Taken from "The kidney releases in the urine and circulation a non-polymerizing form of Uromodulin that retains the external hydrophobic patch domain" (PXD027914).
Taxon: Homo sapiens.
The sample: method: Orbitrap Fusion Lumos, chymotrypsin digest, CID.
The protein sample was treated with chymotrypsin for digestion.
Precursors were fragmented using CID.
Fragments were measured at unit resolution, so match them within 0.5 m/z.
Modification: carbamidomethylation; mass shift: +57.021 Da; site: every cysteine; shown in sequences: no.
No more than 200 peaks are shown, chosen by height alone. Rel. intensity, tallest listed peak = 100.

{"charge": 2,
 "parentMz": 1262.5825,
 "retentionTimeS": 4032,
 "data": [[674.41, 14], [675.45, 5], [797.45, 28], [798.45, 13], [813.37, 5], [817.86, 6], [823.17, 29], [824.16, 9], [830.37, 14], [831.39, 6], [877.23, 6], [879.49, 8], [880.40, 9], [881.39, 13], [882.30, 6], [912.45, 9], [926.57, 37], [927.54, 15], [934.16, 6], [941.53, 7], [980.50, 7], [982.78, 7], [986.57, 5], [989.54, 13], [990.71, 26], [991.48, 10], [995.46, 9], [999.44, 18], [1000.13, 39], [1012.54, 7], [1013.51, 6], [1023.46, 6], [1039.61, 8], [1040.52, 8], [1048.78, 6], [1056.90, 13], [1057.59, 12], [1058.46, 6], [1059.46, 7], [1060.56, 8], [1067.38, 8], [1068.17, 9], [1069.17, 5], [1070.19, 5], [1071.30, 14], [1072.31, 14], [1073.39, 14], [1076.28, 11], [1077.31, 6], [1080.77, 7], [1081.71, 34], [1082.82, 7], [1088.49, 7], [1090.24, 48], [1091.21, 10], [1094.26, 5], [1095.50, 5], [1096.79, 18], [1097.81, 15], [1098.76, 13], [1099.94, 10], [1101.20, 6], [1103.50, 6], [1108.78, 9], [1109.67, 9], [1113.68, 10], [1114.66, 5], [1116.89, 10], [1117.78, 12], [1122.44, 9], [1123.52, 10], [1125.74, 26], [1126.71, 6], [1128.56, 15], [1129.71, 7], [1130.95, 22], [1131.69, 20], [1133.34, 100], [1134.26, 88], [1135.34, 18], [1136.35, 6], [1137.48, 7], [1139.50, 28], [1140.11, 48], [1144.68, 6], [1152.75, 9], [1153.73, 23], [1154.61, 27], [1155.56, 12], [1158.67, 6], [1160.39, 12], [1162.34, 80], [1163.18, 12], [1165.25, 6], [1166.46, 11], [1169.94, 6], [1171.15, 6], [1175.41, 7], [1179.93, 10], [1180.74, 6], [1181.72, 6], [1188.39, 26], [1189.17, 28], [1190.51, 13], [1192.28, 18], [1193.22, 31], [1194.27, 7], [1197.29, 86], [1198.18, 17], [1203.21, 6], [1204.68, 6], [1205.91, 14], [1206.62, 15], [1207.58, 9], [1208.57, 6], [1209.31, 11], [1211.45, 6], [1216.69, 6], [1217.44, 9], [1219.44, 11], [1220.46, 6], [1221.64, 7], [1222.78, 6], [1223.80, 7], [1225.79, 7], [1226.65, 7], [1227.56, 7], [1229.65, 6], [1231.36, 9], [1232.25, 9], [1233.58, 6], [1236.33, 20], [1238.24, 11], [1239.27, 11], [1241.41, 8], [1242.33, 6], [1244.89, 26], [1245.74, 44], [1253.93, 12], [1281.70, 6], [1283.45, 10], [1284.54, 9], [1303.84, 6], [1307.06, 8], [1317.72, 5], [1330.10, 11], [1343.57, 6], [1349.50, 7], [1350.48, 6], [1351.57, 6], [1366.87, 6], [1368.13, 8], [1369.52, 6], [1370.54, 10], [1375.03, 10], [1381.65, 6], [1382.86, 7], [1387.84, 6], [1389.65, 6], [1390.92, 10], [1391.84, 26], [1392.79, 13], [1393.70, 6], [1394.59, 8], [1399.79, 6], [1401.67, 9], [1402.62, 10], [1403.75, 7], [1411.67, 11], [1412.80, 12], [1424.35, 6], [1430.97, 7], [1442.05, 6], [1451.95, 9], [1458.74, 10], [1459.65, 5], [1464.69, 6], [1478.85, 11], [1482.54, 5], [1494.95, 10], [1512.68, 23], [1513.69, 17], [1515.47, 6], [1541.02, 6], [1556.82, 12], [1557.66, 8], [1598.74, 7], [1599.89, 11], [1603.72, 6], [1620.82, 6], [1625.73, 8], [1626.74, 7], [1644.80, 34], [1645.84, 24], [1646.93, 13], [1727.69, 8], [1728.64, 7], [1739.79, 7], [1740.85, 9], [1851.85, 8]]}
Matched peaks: 797.45 y7, 912.45 y8 +D, 1040.52 y9 +Q, 1154.61 y10 +N, 1283.45 y11 +E, 1411.67 y12 +Q, 1512.68 y13 +T, 1625.73 y14 +L, 1739.79 y15 +N, 1162.34 y20²⁺, 1012.54 b9, 1370.54 b12 +TQE, 1727.69 b15 +NQD, 1090.24 b19²⁺, 1197.29 b21²⁺ +VD, 1023.46 y9-NH3, 1851.85 y16-NH3, 881.39 b8-H2O, 995.46 b9-NH3, 1095.50 b10-H2O, 1113.68 b10 or y19²⁺, 798.45 y7 13C, 1155.56 y10 13C, 1284.54 y11 13C, 1412.80 y12 13C, 1513.69 y13 13C, 1626.74 y14 13C, 1728.64 b15 13C, 1740.85 y15 13C
Likeliest peptide: NSPLDEENLTQENQDRGTHVDL
Match confidence: 0.99
Modifications: none; Monoisotopic mass: 2523.1474 Da; Cleavages seen: 12 of 21; Neutral mass: 2523.150 Da; Specificity: one end was not made by the enzyme